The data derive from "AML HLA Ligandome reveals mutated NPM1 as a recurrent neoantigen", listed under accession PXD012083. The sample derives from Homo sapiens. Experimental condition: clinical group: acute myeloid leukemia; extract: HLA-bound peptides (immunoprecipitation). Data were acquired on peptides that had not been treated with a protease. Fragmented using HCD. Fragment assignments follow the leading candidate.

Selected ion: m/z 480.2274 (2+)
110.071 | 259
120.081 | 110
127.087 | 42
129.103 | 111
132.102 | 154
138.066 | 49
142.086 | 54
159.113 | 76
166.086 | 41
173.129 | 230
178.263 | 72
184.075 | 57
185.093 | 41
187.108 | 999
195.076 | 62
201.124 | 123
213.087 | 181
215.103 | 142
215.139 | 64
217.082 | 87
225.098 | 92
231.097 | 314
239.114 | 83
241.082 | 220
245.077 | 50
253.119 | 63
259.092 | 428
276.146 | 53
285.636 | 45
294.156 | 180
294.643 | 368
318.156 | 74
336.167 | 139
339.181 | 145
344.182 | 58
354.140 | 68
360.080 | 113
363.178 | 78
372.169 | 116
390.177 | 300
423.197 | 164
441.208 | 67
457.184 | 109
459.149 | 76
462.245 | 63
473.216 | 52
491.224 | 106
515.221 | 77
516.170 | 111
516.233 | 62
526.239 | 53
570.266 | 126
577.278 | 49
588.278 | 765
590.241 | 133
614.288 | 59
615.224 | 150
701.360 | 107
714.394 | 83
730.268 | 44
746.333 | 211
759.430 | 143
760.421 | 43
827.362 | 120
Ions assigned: 110.071 -> immonium H; 120.081 -> immonium F; 166.086 -> y1; 231.097 -> a2; 241.082 -> b2-H2O; 253.119 -> y2; 259.092 -> b2; 285.636 -> y5-H2O++; 294.643 -> y5++; 318.156 -> internal PTH-H2O; 336.167 -> internal PTH; 344.182 -> a3; 372.169 -> y3-H2O; 390.177 -> y3; 423.197 -> internal PTHS; 473.216 -> y4-H2O; 491.224 -> y4; 588.278 -> y5; 701.360 -> y6
Likeliest peptide: EEIPTHSF
Probability correct: 0.99
Lower-ranked matches: none
Modified residues: none
Elemental formula: C43H62N10O15
Theoretical neutral mass: 958.4396 Da
Intensity explained: 42%
Bonds covered: 6 of 7
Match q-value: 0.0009
Taxon: Homo sapiens
Order not shown by the fragments: none